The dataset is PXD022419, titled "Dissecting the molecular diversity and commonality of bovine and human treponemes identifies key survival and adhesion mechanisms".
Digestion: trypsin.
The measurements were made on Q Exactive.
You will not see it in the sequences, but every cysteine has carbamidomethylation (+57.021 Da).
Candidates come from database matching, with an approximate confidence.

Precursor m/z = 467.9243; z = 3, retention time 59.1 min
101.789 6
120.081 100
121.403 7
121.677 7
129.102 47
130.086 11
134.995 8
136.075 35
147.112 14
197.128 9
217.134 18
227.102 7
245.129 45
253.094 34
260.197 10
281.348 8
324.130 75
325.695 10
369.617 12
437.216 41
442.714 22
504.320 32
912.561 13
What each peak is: 120.081: Imm-F, 129.102: y1-H2O, 130.086: y1-NH3, 147.112: y1, 197.128: VP internal, 217.134: PF-CO internal, 245.129: PF internal, 253.094: b2, 260.197: y2, 324.130: b3, 437.216: b4, 504.320: y4
Hits:
* DHAIFSQVPFIK (firm, 99%)
Modified residues: none
Molecular formula: C67H100N16O17
Calculated mass: 1400.7452 Da
Share of listed intensity explained: 76%
Bond coverage: 6 of 11
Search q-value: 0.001
Protein match: AmmeMemoRadiSam system protein B (HMPREF9195_02276, A0AA87NQQ1)
Protein positions: 161-172
Observed mass: 1400.751 Da
Residues whose order the peaks leave open: D1-H2, F5-V8, P9-F10